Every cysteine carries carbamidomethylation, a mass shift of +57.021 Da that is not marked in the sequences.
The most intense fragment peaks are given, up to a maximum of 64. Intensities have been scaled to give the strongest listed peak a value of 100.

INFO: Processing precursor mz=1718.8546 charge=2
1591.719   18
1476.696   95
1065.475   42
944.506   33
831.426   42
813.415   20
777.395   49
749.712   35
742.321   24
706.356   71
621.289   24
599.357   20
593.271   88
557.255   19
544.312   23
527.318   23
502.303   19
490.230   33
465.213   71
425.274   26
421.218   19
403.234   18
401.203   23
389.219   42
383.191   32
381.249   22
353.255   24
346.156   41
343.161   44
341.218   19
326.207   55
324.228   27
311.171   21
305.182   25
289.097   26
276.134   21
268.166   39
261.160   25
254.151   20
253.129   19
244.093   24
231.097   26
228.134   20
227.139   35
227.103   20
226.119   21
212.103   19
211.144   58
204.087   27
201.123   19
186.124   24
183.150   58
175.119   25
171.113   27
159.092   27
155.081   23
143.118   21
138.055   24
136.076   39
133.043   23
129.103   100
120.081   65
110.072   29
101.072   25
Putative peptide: AVTEYGPIIFQLLASELDPNTVCQALGACGKT [90%]
Modifications: only the fixed ones | Formula: C151H242N38O49S2 | Calculated mass: 3435.7054 Da | Precursor error: -3.1 ppm | Share of listed intensity explained: 52% | Cleavages seen: 13 of 31 | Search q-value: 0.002 | Order not fixed by the main ion series: A1-V2, T3-E4, Y5-G6, P7-I8, F10-L17, P19-V22, C23-Q24, G27-A28, G30-T32
Matched peaks:
y_3	305.182
y_4	465.213
y_6	593.271
y_7	706.356
y_8	777.395
y_10	1065.475
y_14	1476.696
y_15	1591.719
b_2	171.113
b_4	401.203
b_6	621.289
b_8	831.426
b_9	944.506
b_3-H2O	254.151
b_4-H2O	383.191
b_8-H2O	813.415
a_2	143.118
internal GPI	268.166
internal GAC	289.097
internal PII	324.228
internal CGK	346.156
internal GPII	381.249
internal IFQ	389.219
internal IIFQ	502.303
internal PIIFQ	599.357
imm Q	101.072
imm F	120.081
imm C(cam)	133.043
imm Y	136.076

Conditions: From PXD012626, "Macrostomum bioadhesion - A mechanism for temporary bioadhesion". Sampled organism(s): Macrostomum lignano. The sample: strain: DV1. Enzymatic digestion was performed using trypsin. The fragmentation method was HCD, and the measurements were made on Q Exactive.